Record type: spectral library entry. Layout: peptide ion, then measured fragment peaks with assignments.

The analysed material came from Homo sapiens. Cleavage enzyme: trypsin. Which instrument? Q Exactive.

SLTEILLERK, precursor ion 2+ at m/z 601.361
603.253 [1.000]
1001.600 [0.663] [y(8)+]
658.422 [0.455] [y(5)+]
173.128 [0.381] [a(2)+]
251.120 [0.341]
771.510 [0.279] [y(6)+]
808.448 [0.244]
1201.703 [0.239] [precursor+]
201.123 [0.223] [b(2)+]
900.545 [0.209] [y(7)+]
922.543 [0.206]
545.339 [0.191] [y(4)+]
574.353 [0.187]
279.115 [0.139]
175.118 [0.137]
959.511 [0.131]
1418.693 [0.116]
231.097 [0.113]
251.067 [0.110]
272.170 [0.106]
1267.678 [0.101]
327.165 [0.097]
413.264 [0.097]
207.112 [0.092]
147.112 [0.086] [y(1)+]
256.128 [0.073]
591.826 [0.071]
298.138 [0.071]
185.091 [0.067]
781.382 [0.064]
516.291 [0.063]
303.213 [0.063] [y(2)+]
215.138 [0.053]
171.112 [0.053]
230.113 [0.048]
213.144 [0.046]
445.249 [0.045]
242.149 [0.045]
431.212 [0.044] [b(4)+]
921.525 [0.042]
669.865 [0.041]
206.099 [0.041]
740.898 [0.039]
187.107 [0.038]
413.205 [0.038] [b(4)-H2O+]
700.323 [0.037]
187.143 [0.035]
1069.604 [0.035]
199.180 [0.033]
398.201 [0.033]
547.281 [0.033]
447.256 [0.032]
592.359 [0.032] [precursor-H2O++]
233.163 [0.031]
705.382 [0.030]
197.127 [0.029]
201.087 [0.029]
214.154 [0.027]
157.096 [0.027]
159.091 [0.027]
317.134 [0.026]
158.092 [0.024]
594.269 [0.024]
863.431 [0.024]
Assignment confidence: very high, 99%

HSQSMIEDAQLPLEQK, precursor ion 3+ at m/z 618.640
614.352 [1.000] [y(5)+]
2025.029 [0.778]
1889.956 [0.428]
571.225 [0.366] [b(5)+]
1610.816 [0.281]
1034.513 [0.274]
921.451 [0.263]
684.309 [0.253] [b(6)+]
928.379 [0.248] [b(8)+]
1891.979 [0.238]
1235.579 [0.237]
685.340 [0.224]
727.435 [0.190] [y(6)+]
2055.040 [0.188]
808.363 [0.175]
685.015 [0.161]
837.907 [0.154]
1127.476 [0.142] [b(10)+]
159.091 [0.141]
763.391 [0.135]
838.422 [0.132]
188.070 [0.132]
936.453 [0.125]
205.096 [0.124]
620.397 [0.123]
157.133 [0.117]
201.086 [0.116]
1559.787 [0.112]
175.118 [0.109]
756.381 [0.109]
794.377 [0.106]
147.112 [0.103] [y(1)+]
1325.715 [0.099]
386.202 [0.094] [y(3)-H2O+]
2152.100 [0.089]
553.219 [0.088] [b(5)-H2O+]
216.097 [0.085]
288.201 [0.084]
183.149 [0.083]
201.123 [0.082]
307.678 [0.082] [y(5)++]
275.170 [0.080] [y(2)+]
290.149 [0.077]
272.122 [0.074]
683.444 [0.068]
929.370 [0.061]
480.240 [0.060]
468.241 [0.060] [PLEQ internal]
258.144 [0.057] [y(2)-NH3+]
245.076 [0.053]
340.185 [0.053] [PLE internal]
227.065 [0.051]
440.186 [0.050] [b(4)+]
261.155 [0.050]
999.425 [0.047] [b(9)+]
315.128 [0.045] [DAQ internal]
589.293 [0.044]
321.130 [0.044]
254.148 [0.044]
143.117 [0.043]
173.129 [0.043]
506.275 [0.042]
622.000 [0.042]
817.415 [0.041]
Assignment confidence: very high, 99%